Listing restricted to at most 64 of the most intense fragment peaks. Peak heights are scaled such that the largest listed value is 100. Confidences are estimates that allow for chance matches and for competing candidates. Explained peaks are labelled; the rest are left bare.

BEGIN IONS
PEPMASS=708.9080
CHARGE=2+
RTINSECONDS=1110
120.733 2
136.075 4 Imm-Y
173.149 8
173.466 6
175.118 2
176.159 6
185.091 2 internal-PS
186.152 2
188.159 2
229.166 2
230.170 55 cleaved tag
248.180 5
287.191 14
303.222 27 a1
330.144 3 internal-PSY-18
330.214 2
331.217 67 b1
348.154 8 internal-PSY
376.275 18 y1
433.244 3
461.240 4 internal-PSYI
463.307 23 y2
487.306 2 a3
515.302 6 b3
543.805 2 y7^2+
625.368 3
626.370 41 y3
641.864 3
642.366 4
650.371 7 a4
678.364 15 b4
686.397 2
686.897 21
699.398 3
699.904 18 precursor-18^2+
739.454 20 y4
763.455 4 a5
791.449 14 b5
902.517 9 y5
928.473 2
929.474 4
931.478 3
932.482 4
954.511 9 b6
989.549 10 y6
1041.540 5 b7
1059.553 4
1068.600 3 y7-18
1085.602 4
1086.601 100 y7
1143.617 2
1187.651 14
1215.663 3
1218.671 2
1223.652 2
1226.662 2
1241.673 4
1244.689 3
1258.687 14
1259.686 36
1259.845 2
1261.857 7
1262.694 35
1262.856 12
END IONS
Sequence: (tmt)-TPSYIYSK(tmt)
Est. probability: 0.99
PTMs: a TMT 6/10/11-plex tag on the N-terminus and a TMT 6/10/11-plex tag on K8 | Cleavages seen: 7 of 7 | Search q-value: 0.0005 | Protein: Putative ATP-binding cassette (ABC) transporter protein (CTHT_0046530, G0S9N5) | Position in protein: 1241-1248 | Organism: Chaetomium thermophilum | Order not shown by the fragments: none

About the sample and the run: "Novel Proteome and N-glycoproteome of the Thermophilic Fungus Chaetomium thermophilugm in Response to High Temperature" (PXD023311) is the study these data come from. Origin (species): Thermochaetoides thermophila. Experimental condition: strain: CGMCC 3.17990; material: mycelium; medium: CCM medium; time: 3 days growth; temperature: 30, 50 and 55 °C mixed in one TMT set; fraction: 2. Digestion of the proteins employed trypsin. MS instrument: Q Exactive Plus | fragmentation: HCD.